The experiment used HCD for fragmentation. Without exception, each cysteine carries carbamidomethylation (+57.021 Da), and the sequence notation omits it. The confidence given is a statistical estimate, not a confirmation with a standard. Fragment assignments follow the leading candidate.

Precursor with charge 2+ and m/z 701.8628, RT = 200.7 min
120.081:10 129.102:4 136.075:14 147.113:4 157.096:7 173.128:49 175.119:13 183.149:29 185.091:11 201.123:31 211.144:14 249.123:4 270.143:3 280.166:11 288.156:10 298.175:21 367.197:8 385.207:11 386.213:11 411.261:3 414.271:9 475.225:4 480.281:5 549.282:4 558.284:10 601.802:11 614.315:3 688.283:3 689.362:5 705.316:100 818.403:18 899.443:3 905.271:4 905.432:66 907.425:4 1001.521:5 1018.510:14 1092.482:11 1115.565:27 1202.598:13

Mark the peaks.
175.119 y1; 705.316 y5; 818.403 y6; 905.432 y7; 1018.510 y8; 1115.565 y9; 558.284 y9(2+); 1202.598 y10; 601.802 y10(2+); 201.123 b2; 288.156 b3; 385.207 b4; 688.283 y5-NH3; 549.282 y9-H2O(2+); 270.143 b3-H2O; 367.197 b4-H2O; 480.281 b5-H2O; 173.128 a2; 157.096 internal SP-CO; 183.149 internal PI-CO; 185.091 internal SP; 211.144 internal PI; 280.166 internal ISP-H2O; 298.175 internal ISP; 411.261 internal ISPI

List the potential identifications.
  SISPISLPCCLR (confidence 99%)

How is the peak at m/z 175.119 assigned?
At m/z 175.119 the ion is y1, which denotes the last residue (R), charge 1+.

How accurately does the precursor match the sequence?
Theoretical m/z = 701.8627, thus error = +0.1 ppm.

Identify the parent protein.
Tensin-2 (TNS2, Q63HR2), residues 1233 to 1244.

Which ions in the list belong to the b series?
b2, b3 and b4.